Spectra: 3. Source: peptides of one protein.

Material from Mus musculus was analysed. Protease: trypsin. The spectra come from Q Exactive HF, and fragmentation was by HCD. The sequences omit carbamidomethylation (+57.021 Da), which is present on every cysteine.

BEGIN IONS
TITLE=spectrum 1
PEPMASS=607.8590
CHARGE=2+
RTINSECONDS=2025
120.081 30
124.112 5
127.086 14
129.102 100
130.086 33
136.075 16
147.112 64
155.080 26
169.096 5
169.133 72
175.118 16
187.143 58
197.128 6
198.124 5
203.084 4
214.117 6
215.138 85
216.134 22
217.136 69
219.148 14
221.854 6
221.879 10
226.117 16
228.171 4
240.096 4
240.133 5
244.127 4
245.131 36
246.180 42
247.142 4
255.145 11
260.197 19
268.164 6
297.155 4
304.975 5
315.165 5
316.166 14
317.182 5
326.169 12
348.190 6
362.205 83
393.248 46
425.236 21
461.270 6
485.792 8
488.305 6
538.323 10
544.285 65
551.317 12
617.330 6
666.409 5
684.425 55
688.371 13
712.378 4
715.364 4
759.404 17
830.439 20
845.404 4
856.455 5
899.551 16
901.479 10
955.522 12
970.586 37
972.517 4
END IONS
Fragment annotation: {"129.102": "y1-H2O", "130.086": "y1-NH3", "147.112": "y1", "217.136": "a2", "245.131": "b2", "260.197": "y2", "316.166": "b3", "326.169": "internal PVE", "425.236": "internal PVEV", "488.305": "y4", "538.323": "internal PVEVI", "551.317": "y10++", "666.409": "y6-H2O", "684.425": "y6", "856.455": "b8", "899.551": "y8", "955.522": "b9", "970.586": "y9"}
Plausible peptides:
#1 LMASKPVEVIK (confidence 99%)

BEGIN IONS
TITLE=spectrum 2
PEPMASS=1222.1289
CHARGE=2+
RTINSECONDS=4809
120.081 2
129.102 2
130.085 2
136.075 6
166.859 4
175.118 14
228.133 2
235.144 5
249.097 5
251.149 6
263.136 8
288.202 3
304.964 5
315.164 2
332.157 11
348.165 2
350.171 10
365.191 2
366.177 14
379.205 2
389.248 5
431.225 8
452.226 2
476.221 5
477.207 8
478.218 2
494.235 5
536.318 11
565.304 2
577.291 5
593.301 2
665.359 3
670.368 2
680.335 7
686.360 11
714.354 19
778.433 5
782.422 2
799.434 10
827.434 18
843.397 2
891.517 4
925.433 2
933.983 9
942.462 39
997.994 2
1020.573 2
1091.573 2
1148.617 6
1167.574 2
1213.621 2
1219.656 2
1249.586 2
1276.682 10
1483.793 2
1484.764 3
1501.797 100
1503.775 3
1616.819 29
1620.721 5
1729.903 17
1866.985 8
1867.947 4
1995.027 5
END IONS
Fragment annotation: {"120.081": "immonium F", "136.075": "immonium Y", "175.118": "y1", "228.133": "internal VQ", "235.144": "a2", "251.149": "internal HL", "263.136": "b2", "288.202": "y2", "315.164": "internal SVQ", "332.157": "b3-H2O", "350.171": "b3", "365.191": "internal VQH", "366.177": "internal HLD", "379.205": "internal QHL", "389.248": "y3", "431.225": "b4-H2O", "452.226": "internal SVQH", "494.235": "internal QHLD", "536.318": "y4", "577.291": "b5", "665.359": "y5", "686.360": "a6", "714.354": "b6", "778.433": "y6", "827.434": "b7", "891.517": "y7", "925.433": "b8-NH3", "933.983": "y16++", "942.462": "b8", "997.994": "y17++", "1020.573": "y8", "1148.617": "y9", "1167.574": "b10", "1213.621": "p-NH3++", "1219.656": "y10", "1276.682": "y11", "1483.793": "y13-H2O", "1484.764": "y13-NH3", "1501.797": "y13", "1616.819": "y14", "1729.903": "y15", "1866.985": "y16", "1995.027": "y17"}
Plausible peptides:
#1 VYSVQHLDPQGAQELLEFTIR (confidence 99%)

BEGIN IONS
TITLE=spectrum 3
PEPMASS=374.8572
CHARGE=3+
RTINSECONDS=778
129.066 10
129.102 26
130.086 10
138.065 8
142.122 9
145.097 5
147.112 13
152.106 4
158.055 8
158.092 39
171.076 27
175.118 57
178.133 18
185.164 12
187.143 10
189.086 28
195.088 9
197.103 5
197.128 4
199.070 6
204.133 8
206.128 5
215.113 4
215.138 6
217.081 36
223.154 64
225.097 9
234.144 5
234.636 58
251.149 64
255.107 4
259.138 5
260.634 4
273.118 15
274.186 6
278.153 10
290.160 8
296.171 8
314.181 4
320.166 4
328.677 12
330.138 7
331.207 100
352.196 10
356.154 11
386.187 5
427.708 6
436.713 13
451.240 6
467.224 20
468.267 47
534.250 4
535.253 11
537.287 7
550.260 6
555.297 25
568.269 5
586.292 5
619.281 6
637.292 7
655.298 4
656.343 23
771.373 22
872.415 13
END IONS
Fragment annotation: {"158.092": "y1-NH3", "171.076": "internal TS-H2O", "175.118": "y1", "187.143": "internal LT-CO", "189.086": "internal TS", "195.088": "internal HG", "197.103": "internal SH-CO", "197.128": "internal LT-H2O", "199.070": "internal TD-H2O", "215.138": "internal LT", "217.081": "internal TD", "223.154": "a2", "225.097": "internal SH", "234.636": "y4++", "251.149": "b2", "274.186": "y2", "278.153": "y5++", "314.181": "y3-NH3", "320.166": "y6-NH3++", "328.677": "y6++", "331.207": "y3", "352.196": "b3", "386.187": "y7++", "427.708": "y8-H2O++", "436.713": "y8++", "451.240": "y4-NH3", "467.224": "b4", "468.267": "y4", "537.287": "y5-H2O", "550.260": "b5-H2O", "555.297": "y5", "568.269": "b5", "637.292": "b6-H2O", "655.298": "b6", "656.343": "y6", "771.373": "y7", "872.415": "y8"}
Plausible peptides:
#1 HLTDTSHGVR (confidence 99%)

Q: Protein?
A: Integrator complex subunit 4 (Ints4, Q8CIM8).

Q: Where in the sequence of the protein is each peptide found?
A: HLTDTSHGVR (159-168), VYSVQHLDPQGAQELLEFTIR (622-642), LMASKPVEVIK (788-798).

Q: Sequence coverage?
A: Coverage by residue: 42 of 964 (4%).